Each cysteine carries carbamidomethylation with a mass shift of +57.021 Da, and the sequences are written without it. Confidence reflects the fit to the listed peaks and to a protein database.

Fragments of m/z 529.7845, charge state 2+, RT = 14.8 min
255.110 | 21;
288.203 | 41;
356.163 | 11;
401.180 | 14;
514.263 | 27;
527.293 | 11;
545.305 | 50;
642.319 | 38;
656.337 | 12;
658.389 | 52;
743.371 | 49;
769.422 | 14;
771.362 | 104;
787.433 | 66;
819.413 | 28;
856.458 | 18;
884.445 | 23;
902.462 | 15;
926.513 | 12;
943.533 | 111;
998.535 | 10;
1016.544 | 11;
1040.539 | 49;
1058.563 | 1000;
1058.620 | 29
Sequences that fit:
1) DREIQELR	confident, 99%
Theoretical neutral mass: 1057.5516 Da | Precursor error: +2.7 ppm | Backbone bonds with an ion: 7 of 7 | Neutral mass: 1057.554 Da | Residues the ladder does not order: none
Labelled peaks:
255.11 b2-17
288.20 y2
401.18 b3
514.26 b4
527.29 y4-18
545.31 y4
642.32 b5
658.39 y5
743.37 a6
769.42 y6-18
771.36 b6
787.43 y6
856.46 a7
884.45 b7
926.51 y7-17
943.53 y7
1058.56 p

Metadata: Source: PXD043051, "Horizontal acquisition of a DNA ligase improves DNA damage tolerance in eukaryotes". The origin of the sample is Adineta vaga. Recorded for this sample: material: whole animal soluble protein extract. Proteins were digested with trypsin. MS/MS acquired on timsTOF Pro.